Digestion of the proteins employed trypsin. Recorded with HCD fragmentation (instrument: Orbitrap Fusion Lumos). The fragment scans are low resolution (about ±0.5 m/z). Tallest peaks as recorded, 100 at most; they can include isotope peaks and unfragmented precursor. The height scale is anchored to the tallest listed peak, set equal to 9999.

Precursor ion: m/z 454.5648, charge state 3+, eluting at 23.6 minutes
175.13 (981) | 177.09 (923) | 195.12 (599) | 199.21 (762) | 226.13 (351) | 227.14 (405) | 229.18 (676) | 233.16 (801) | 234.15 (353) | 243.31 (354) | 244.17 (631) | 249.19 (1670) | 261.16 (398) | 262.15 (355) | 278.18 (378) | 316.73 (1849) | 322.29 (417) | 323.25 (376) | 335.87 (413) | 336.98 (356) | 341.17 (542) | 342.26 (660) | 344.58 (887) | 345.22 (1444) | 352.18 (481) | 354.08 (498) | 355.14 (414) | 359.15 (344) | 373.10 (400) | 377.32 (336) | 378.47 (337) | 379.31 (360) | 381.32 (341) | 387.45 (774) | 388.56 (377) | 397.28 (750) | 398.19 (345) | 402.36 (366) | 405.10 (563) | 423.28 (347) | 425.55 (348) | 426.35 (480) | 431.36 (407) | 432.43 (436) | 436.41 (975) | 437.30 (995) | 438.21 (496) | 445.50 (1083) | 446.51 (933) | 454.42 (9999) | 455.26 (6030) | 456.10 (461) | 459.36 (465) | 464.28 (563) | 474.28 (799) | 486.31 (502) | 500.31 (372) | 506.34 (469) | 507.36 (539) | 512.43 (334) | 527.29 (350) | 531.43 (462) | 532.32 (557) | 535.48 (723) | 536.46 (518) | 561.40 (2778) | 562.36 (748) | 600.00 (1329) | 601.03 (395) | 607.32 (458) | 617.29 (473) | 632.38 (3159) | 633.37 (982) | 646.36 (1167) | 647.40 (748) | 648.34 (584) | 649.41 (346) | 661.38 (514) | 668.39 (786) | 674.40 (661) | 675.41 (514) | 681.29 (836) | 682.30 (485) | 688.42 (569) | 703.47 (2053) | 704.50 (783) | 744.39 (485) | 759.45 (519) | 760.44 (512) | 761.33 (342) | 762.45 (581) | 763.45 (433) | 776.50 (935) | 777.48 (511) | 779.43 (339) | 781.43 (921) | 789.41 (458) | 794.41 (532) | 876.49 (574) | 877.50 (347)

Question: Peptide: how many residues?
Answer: 12 residues in total.

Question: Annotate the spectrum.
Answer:
175.13  y1
345.22  y3
474.28  y4
561.40  y5
674.40  y6
789.41  y7
876.49  y8
507.36  y9 2+
600.00  y11 2+
486.31  b4
688.42  b6
562.36  y5 13C
877.50  y8 13C

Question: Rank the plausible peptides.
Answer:
1) YKGHSDISEGLR	near certain

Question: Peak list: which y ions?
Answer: y1, y3, y4, y5, y6, y7, y8, y9 and y11.

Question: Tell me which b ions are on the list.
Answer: b4 and b6.

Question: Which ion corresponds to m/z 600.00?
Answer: The annotation at m/z 600.00 is y11 2+, which stands for the last 11 residues (KGHSDISEGLR), charge 2+.

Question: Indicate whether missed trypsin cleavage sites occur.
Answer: The missed-cleavage count is 1, with no cut after K2.